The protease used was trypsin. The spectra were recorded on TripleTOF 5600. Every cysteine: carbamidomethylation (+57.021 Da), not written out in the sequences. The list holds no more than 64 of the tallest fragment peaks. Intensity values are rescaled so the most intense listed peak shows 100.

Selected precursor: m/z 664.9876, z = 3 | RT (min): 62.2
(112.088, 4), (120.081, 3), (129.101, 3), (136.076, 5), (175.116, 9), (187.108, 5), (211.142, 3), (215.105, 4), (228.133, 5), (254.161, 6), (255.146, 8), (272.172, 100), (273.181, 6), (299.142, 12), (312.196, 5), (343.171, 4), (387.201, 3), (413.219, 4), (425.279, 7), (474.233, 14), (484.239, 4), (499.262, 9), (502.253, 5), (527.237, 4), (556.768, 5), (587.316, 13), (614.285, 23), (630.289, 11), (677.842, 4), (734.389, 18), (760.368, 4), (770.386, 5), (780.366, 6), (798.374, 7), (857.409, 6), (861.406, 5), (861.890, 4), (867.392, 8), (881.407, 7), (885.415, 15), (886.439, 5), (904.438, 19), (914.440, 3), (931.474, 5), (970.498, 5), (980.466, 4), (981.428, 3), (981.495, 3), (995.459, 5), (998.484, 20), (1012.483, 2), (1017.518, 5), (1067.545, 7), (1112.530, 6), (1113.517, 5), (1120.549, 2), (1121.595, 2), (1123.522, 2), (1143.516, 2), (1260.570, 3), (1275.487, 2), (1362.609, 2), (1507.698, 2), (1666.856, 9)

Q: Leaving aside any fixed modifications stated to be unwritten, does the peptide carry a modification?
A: Yes. On the peptide: oxidation on M11.

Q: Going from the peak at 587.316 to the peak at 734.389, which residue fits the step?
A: Gap of 147.073 observed, consistent with residue mass 147.068 for phenylalanine (F).

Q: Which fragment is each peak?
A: 175.116 is y(1) +R; 272.172 is y(2) +P; 387.201 is y(3) +D; 474.233 is y(4) +S; 587.316 is y(5) +L; 734.389 is y(6) +F; 881.407 is y(7) +M(+15.99); 995.459 is y(8) +N; 215.105 is b(2) +DV; 499.262 is b(4) +QR; 614.285 is b(5) +D; 798.374 is b(7) +PS; 885.415 is b(8) +S; 998.484 is b(9) +L; 1112.530 is b(10) +N; 556.768 is b(10)++; 630.289 is b(11)++ +M(+15.99); 760.368 is b(13)++ +FL; 861.406 is b(15)++ +SD; 254.161 is y(2)-H2O; 255.146 is y(2)-NH3; 1362.609 is y(12)-NH3; 780.366 is b(7)-H2O; 867.392 is b(8)-H2O; 980.466 is b(9)-H2O; 187.108 is a(2); 857.409 is a(8); 970.498 is a(9); 228.133 is int. VQ; 112.088 is Imm-R-NH3; 120.081 is Imm-F

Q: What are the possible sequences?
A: DVQRDPSSLNM(+15.99)FLSDPR
How sure: 0.99

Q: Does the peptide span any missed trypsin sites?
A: Yes, 1: after R4.

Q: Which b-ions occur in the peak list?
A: b2, b4, b5, b7, b8, b9, b10, b11, b13 and b15.